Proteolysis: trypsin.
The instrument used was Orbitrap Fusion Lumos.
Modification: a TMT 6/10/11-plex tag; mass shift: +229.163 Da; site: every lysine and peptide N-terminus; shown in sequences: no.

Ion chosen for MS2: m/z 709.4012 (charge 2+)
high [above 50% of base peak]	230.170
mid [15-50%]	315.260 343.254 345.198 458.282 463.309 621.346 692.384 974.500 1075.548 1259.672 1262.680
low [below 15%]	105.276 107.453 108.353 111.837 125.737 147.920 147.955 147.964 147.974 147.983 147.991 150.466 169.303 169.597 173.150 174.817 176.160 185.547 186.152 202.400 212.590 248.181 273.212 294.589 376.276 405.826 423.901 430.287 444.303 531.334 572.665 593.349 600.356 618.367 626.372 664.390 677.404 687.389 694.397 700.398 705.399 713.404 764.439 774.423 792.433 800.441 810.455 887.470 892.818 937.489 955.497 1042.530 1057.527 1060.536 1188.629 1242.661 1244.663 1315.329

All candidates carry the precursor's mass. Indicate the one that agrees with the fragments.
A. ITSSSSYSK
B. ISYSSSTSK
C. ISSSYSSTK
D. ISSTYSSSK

ITSSSSYSK, choice A. Matched b and y ions: 16 for A, 8 for B, 5 for C and 9 for D.

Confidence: 0.99
Peaks accounted for: intact tag = 230.170, y8 = 1075.548, b1 = 343.254, a1 = 315.260, y7 = 974.500, y2 = 463.309, y1 = 376.276, b2 = 444.303, b6 = 792.433, precursor-18^2 = 700.398, y4 = 713.404, y6 = 887.470, b5 = 705.399, b5-18 = 687.389, b7 = 955.497, b3 = 531.334, b8 = 1042.530, y3 = 626.372, y5 = 800.441, b4 = 618.367, b4-18 = 600.356, a5 = 677.404, b6-18 = 774.423, a6 = 764.439, b7-18 = 937.489